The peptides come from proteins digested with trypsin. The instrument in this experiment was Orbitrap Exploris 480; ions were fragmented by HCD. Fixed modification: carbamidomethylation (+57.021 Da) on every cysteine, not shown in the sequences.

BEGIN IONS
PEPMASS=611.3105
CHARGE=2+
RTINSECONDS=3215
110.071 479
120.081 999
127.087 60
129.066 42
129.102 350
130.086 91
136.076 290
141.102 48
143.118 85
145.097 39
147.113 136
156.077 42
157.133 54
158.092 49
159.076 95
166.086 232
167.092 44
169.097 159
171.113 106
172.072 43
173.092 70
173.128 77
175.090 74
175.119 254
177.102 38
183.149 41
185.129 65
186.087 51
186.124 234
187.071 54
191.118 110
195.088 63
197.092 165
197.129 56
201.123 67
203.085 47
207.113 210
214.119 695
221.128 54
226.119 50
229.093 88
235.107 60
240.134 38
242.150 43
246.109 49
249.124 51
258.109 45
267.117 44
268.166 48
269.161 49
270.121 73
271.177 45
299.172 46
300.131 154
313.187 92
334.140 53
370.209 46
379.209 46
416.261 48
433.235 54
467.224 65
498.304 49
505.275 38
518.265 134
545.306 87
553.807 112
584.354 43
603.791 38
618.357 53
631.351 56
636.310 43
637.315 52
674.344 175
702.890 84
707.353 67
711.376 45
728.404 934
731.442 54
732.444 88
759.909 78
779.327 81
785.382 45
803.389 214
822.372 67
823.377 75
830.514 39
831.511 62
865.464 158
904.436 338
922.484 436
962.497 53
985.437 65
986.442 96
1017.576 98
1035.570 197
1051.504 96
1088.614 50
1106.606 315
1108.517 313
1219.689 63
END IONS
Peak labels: 120.081 (immonium F), 143.118 (a2+), 158.092 (y1-NH3+), 171.113 (b2+), 175.119 (y1+), 271.177 (y2-NH3+), 416.261 (y3+), 545.306 (y4+), 674.344 (y5+), 785.382 (y6-H2O+), 803.389 (y6+), 904.436 (y7+), 1051.504 (y8+), 1108.517 (y9+)
Assignment: IGFTEEEQLR, probability 99%
Modifications: none
Molecular formula: C53H84N14O19
Theoretical neutral mass: 1220.6037 Da
Intensity explained: 23%
Bonds covered: 8 of 9
Precursor neutral mass: 1220.606 Da
Order not fixed by the main ion series: Q8-L9
Further peaks fit a co-eluting peptide: VNVNGGAIALGHPIGASGAR (3+, m/z 611.00): 214.119 (b2+), 313.187 (b3+), 518.265 (y6+), 631.351 (y7+), 728.404 (y8+), 865.464 (y9+), 922.484 (y10+), 1035.570 (y11+), 1106.606 (y12+), 1219.689 (y13+)